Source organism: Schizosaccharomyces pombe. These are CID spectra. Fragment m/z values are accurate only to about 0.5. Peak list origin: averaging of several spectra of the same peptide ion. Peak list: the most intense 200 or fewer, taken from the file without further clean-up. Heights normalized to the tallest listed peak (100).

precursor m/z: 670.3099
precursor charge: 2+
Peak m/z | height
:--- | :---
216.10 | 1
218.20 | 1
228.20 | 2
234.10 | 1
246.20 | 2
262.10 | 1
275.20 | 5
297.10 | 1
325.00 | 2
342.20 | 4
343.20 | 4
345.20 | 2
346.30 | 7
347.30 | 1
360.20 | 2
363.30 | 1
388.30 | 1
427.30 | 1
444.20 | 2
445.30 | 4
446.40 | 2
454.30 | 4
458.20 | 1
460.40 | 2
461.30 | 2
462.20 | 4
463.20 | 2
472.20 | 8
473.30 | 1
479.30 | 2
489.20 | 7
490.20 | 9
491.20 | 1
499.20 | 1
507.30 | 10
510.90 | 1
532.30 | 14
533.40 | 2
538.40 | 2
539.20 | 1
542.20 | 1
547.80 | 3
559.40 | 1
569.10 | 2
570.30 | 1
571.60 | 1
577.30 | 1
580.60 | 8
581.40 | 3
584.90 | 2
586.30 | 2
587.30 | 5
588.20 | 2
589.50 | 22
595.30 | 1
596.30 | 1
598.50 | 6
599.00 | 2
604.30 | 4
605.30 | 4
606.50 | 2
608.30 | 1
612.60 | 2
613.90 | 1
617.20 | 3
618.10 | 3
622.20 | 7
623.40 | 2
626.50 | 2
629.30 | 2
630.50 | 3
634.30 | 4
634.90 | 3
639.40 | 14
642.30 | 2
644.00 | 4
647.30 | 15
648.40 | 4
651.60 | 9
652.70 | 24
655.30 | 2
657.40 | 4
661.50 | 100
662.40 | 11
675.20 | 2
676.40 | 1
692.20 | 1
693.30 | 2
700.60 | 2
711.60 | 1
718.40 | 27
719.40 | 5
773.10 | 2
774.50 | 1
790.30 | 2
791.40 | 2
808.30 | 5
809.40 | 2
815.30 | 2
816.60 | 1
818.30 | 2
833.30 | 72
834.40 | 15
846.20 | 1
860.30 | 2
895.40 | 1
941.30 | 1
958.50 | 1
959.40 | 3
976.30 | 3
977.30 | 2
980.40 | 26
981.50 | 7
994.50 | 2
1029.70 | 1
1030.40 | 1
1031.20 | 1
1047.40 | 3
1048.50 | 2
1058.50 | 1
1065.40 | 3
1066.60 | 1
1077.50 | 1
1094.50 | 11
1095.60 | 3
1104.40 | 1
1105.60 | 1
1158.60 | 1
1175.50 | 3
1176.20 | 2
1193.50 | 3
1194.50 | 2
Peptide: SGTNFDADSVAGAK 0.99
Modifications: none
Elemental formula: C55H86N16O23
Theoretical neutral mass: 1338.6052 Da
Matched intensity: 65%
Bond coverage: 10 of 13
Source protein: Putative phospho-2-dehydro-3-deoxyheptonate aldolase (SPAC24H6.10c, Q09755)
Taxon: Schizosaccharomyces pombe
Residues whose order the peaks leave open: S1-T3, G12-A13
Peak assignments: 275.20 is y3; 342.20 is b4-H2O; 346.30 is y4; 445.30 is y5; 489.20 is b5-H2O; 490.20 is b5-NH3; 491.20 is b5-NH3 M+1; 507.30 is b5; 532.30 is y6; 533.40 is y6 M+1; 547.80 is y11^2; 589.50 is y12-H2O^2; 604.30 is b6-H2O; 622.20 is b6; 629.30 is y7-H2O; 647.30 is y7; 648.40 is y7 M+1; 661.50 is parent-H2O^2; 675.20 is b7-H2O; 693.30 is b7; 718.40 is y8; 719.40 is y8 M+1; 790.30 is b8-H2O; 808.30 is b8; 809.40 is b8 M+1; 815.30 is y9-H2O; 833.30 is y9; 834.40 is y9 M+1; 976.30 is b10-H2O; 977.30 is b10-H2O M+1; 980.40 is y10; 981.50 is y10 M+1; 994.50 is b10; 1047.40 is b11-H2O; 1065.40 is b11; 1066.60 is b11 M+1; 1094.50 is y11; 1095.60 is y11 M+1; 1175.50 is b13-H2O; 1193.50 is b13; 1194.50 is b13 M+1